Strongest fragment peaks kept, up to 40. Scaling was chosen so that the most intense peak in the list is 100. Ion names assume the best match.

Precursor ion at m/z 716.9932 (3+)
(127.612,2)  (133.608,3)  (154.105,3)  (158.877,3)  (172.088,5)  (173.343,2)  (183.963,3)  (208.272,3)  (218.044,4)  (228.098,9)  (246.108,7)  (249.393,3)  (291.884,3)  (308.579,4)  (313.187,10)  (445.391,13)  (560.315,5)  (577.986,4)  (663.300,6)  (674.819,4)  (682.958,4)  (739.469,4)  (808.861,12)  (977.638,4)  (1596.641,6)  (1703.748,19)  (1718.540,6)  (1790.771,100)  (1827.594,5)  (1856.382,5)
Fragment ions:
b3-H2O: 228.098
b3: 246.108
y5: 560.315
y15^2: 808.861
y16: 1703.748
y17: 1790.771
Peptide: SGTISSGSTDSDHLEDSGLQR - 0.90
PTMs: none | Theoretical neutral mass: 2147.9567 Da | Error: +0.5 ppm | Bond coverage: 5 of 20 | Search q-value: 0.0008 | Precursor neutral mass: 2147.958 Da | Stretches of unproven order: S1-T3, G7-D16, S17-R21

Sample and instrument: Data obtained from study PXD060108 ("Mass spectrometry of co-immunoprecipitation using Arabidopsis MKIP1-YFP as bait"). The sample material stems from Arabidopsis thaliana. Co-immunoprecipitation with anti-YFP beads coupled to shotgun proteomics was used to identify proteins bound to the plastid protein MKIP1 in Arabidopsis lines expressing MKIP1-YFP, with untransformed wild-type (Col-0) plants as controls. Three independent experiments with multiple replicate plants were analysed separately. Conditions of this sample: strain: Col-0; extract: anti-YFP co-immunoprecipitate. The protease here was trypsin. Analysis was carried out on Q Exactive. Multiply charged fragments may be listed at their singly charged m/z, since the data were charge-deconvoluted.